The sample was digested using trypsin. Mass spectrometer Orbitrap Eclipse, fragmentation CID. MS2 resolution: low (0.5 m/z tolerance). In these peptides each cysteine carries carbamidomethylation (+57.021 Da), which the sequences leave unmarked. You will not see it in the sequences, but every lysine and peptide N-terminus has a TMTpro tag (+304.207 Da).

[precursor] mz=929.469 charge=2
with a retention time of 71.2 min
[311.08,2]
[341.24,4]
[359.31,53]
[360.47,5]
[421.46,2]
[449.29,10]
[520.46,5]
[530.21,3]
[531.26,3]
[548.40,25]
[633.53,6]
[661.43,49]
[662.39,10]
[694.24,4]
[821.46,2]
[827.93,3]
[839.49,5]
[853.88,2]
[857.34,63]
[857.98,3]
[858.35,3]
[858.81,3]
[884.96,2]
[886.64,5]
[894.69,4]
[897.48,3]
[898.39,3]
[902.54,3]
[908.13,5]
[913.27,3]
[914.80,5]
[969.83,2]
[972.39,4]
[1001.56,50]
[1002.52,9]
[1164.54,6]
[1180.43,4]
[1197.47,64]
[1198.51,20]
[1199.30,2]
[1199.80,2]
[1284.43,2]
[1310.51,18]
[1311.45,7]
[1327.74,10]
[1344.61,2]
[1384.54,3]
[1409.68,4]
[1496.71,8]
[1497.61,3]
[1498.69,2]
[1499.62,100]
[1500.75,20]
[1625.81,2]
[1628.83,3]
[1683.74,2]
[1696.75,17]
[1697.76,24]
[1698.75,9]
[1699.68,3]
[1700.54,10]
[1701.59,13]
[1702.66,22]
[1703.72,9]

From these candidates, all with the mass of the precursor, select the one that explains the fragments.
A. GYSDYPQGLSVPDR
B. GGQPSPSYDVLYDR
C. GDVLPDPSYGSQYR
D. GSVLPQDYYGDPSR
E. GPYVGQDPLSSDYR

Answer D: GSVLPQDYYGDPSR. Counting the matched b and y ions gives 2 for A, 3 for B, 2 for C, 19 for D and 2 for E.

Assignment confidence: secure, 99%
Assignments: y3 = 359.31, y5 = 531.26, y6 = 694.24, y7 = 857.34, y8 = 972.39, y10 = 1197.47, y11 = 1310.51, y12 = 1409.68, y13 = 1496.71, b2 = 449.29, b3 = 548.40, b4 = 661.43, b6 = 886.64, b7 = 1001.56, b8 = 1164.54, b9 = 1327.74, b10 = 1384.54, b11 = 1499.62, b13 = 1683.74, y3-H2O = 341.24, y7-H2O = 839.49, y10-NH3 = 1180.43, b3-H2O = 530.21, a2 = 421.46, a3 = 520.46, a4 = 633.53, y3 iso1 = 360.47, b4 iso1 = 662.39, b7 iso1 = 1002.52, y10 iso1 = 1198.51, y11 iso1 = 1311.45, y13 iso1 = 1497.61, b11 iso1 = 1500.75